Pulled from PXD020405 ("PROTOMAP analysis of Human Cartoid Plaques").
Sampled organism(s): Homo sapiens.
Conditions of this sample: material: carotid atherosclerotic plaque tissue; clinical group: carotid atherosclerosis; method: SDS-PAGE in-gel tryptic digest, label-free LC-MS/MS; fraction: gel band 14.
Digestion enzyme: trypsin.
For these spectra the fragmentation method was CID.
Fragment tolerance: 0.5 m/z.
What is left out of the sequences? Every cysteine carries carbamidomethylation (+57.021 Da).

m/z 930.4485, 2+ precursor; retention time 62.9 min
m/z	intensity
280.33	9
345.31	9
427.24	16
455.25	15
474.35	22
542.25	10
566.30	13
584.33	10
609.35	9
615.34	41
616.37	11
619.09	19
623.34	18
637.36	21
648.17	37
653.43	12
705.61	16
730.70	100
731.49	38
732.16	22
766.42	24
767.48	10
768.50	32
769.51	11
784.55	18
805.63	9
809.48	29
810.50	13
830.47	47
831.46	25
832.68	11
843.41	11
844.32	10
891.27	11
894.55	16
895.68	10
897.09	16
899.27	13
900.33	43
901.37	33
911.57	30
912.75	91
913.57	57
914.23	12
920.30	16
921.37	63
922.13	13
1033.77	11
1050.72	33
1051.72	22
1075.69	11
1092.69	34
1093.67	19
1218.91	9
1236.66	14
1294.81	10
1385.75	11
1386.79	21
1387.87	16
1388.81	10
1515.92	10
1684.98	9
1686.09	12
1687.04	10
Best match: HIAEDSDRK[Acetyl]YEEVAR (prob. 85%)
Elemental formula: C78H122N24O29 | Precursor mass error: +0.8 ppm | Share of listed intensity explained: 27% | Cleavages seen: 8 of 14 | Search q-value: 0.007 | From protein: Tropomyosin beta chain (TPM2, P07951) | Residues: 153-167 | Species: Homo sapiens | Measured neutral mass: 1858.882 Da
Identified fragments: 345.31 -> y3; 474.35 -> y4; 566.30 -> b5; 648.17 -> y10++; 653.43 -> b6; 705.61 -> y11++; 766.42 -> y6; 767.48 -> y6 13C; 768.50 -> b7; 769.51 -> b7 13C; 805.63 -> y13++; 921.37 -> precursor-H2O++; 1075.69 -> y8-NH3; 1092.69 -> y8; 1093.67 -> y8 13C; 1294.81 -> y10; 1386.79 -> b11; 1387.87 -> b11 13C